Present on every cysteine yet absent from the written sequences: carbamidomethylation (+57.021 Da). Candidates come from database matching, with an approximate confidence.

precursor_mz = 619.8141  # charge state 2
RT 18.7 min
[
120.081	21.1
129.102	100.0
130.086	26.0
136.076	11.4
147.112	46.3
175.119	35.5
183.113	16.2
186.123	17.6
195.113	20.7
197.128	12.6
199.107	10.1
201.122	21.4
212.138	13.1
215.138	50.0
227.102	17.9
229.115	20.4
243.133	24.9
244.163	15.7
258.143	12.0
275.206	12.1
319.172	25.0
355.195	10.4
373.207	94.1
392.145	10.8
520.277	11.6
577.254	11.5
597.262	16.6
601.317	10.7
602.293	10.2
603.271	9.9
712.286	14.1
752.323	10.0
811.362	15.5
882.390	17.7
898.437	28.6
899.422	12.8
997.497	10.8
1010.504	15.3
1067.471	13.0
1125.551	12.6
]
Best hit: LDSSETTMVKK (0.90)
Chemical formula: C51H91N13O20S
Calculated monoisotopic mass: 1237.6224 Da
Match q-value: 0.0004
Order taken from the database: S3-V9
Assigned peaks:
[
120.081	21.1 (unassigned)
129.102	100.0 (y1-H2O)
130.086	26.0 (y1-NH3)
136.076	11.4 (unassigned)
147.112	46.3 (y1)
175.119	35.5 (unassigned)
183.113	16.2 (unassigned)
186.123	17.6 (unassigned)
195.113	20.7 (unassigned)
197.128	12.6 (unassigned)
199.107	10.1 (unassigned)
201.122	21.4 (a2)
212.138	13.1 (unassigned)
215.138	50.0 (unassigned)
227.102	17.9 (unassigned)
229.115	20.4 (b2)
243.133	24.9 (unassigned)
244.163	15.7 (unassigned)
258.143	12.0 (unassigned)
275.206	12.1 (y2)
319.172	25.0 (unassigned)
355.195	10.4 (unassigned)
373.207	94.1 (unassigned)
392.145	10.8 (unassigned)
520.277	11.6 (unassigned)
577.254	11.5 (unassigned)
597.262	16.6 (unassigned)
601.317	10.7 (unassigned)
602.293	10.2 (unassigned)
603.271	9.9 (unassigned)
712.286	14.1 (unassigned)
752.323	10.0 (unassigned)
811.362	15.5 (unassigned)
882.390	17.7 (unassigned)
898.437	28.6 (unassigned)
899.422	12.8 (unassigned)
997.497	10.8 (unassigned)
1010.504	15.3 (y9)
1067.471	13.0 (unassigned)
1125.551	12.6 (y10)
]

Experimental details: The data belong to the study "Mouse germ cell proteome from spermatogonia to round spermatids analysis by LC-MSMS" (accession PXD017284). The sample was prepared from Mus musculus. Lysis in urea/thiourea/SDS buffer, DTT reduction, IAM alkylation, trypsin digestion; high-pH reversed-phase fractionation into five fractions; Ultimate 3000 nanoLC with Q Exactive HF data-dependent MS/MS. Experimental condition: material: male germ cells; fraction: fraction 1. The peptides result from digestion with trypsin. Mass spectrometer Q Exactive HF, fragmentation HCD.